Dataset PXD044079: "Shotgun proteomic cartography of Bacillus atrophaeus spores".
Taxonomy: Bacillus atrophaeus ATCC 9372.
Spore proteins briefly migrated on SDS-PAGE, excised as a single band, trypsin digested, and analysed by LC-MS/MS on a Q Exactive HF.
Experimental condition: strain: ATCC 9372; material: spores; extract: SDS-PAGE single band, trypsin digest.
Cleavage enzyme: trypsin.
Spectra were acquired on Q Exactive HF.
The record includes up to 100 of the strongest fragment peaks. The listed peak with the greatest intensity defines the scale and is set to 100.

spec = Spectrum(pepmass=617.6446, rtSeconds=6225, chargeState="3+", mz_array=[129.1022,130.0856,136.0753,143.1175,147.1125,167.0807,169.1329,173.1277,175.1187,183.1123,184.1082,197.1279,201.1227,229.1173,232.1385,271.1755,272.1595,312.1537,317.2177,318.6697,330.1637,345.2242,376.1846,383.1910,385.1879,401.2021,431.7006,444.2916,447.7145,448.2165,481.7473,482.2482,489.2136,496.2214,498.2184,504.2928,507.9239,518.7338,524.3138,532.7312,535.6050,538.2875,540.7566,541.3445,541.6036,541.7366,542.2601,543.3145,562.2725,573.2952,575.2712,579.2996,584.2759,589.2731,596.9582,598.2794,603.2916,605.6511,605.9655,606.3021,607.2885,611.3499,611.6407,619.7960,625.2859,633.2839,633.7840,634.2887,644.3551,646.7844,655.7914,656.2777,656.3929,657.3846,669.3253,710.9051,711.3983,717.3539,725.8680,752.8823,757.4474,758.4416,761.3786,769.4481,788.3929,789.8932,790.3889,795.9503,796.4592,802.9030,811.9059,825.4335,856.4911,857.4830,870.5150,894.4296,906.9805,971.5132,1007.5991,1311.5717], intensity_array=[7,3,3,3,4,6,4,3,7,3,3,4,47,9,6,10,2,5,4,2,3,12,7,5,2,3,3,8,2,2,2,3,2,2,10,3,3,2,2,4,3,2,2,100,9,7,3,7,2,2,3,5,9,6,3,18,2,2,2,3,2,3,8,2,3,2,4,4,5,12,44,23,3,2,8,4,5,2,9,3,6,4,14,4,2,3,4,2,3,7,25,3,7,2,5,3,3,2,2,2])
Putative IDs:
  DLTAIAKEDSLDPVIGR and a calcium ion in place of two protons (+37.947 Da), position not fixed by the fragments (0.90)
From protein: ClpC (BATR1942_19040, A0ABN3ZFB9) | Precursor neutral mass: 1849.912 Da
Fragment assignments: y1 (175.1187), y2 (232.1385), y3 (345.2242), y4 (444.2916), y5 (541.3445), y5 2+ (271.1755), y7 (769.4481), y8 (856.4911), y9 (971.5132), y12 2+ (669.3253), y13 2+ (725.8680), y14 2+ (761.3786), y14 3+ (507.9239), y15 2+ (811.9059), y15 3+ (541.6036), y16 3+ (579.2996), b2 (229.1173), b3 (330.1637), b4 (401.2021), b9 2+ (498.2184), b10 2+ (541.7366), b11 2+ (598.2794), b12 2+ (655.7914), y5-NH3 (524.3138), y11-NH3 2+ (625.2859), y13-NH3 2+ (717.3539), y15-H2O 2+ (802.9030), b3-H2O (312.1537), b4-H2O (383.1910), b8-H2O 2+ (431.7006), b9-H2O 2+ (489.2136), b10-H2O 2+ (532.7312), b11-H2O 2+ (589.2731), b12-H2O 2+ (646.7844), a2 (201.1227), prec-H2O 3+ (611.6407), internal PV-CO (169.1329), internal PV (197.1279)